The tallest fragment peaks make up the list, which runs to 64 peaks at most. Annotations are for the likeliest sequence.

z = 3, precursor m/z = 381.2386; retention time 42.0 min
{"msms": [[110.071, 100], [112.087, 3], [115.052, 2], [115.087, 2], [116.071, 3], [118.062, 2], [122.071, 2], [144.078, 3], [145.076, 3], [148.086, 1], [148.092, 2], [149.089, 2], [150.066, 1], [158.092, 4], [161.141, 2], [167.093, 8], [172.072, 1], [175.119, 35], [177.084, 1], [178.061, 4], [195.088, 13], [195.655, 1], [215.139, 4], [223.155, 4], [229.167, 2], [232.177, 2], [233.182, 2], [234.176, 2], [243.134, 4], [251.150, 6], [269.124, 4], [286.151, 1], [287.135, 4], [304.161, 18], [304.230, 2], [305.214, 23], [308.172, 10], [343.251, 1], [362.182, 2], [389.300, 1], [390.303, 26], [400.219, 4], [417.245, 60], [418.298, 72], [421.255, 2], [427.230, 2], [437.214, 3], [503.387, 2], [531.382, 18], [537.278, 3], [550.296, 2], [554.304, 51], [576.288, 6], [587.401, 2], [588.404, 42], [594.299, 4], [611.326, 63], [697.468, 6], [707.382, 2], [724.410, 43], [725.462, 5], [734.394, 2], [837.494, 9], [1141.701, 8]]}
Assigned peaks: 175.119 [y1 +R], 304.161 [y2 +E], 417.245 [y3 +L], 554.304 [y4 +H], 611.326 [y5 +G], 724.410 [y6 +I], 418.298 [b1 +[TMTpro]-L], 531.382 [b2 +I], 588.404 [b3 +G], 725.462 [b4 +H], 158.092 [y1-NH3], 286.151 [y2-H2O], 287.135 [y2-NH3], 400.219 [y3-NH3], 537.278 [y4-NH3], 594.299 [y5-NH3], 707.382 [y6-NH3], 390.303 [a1], 503.387 [a2], 697.468 [a4], 1141.701 [precursor], 167.093 [internal GH-CO], 195.088 [internal GH], 215.139 [internal LE-CO], 223.155 [internal HL-CO], 243.134 [internal LE], 251.150 [internal HL], 308.172 [internal IGH], 421.255 [internal IGHL], 437.214 [internal GHLE], 110.071 [immonium H], 112.087 [immonium R-NH3], 305.214 [whole tag]
Peptide call: [TMTpro]-LIGHLER - 0.90; else [TMTpro]-LLGHLER - 0.05
Leucine and isoleucine cannot be told apart here.
Molecular formula: C45[13C]7H89N13[15N]2O13; Calculated mass: 1140.6940 Da; Error: -0.0 ppm; Matched intensity: 90%; Cleavages seen: 6 of 6; Neutral mass: 1140.694 Da; Order not shown by the fragments: none

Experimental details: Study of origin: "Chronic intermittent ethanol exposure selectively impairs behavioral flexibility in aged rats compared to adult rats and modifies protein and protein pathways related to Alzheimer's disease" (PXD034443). The analysed material came from Rattus norvegicus. Peptides were produced with trypsin as the protease. Source instrument: Q Exactive HF.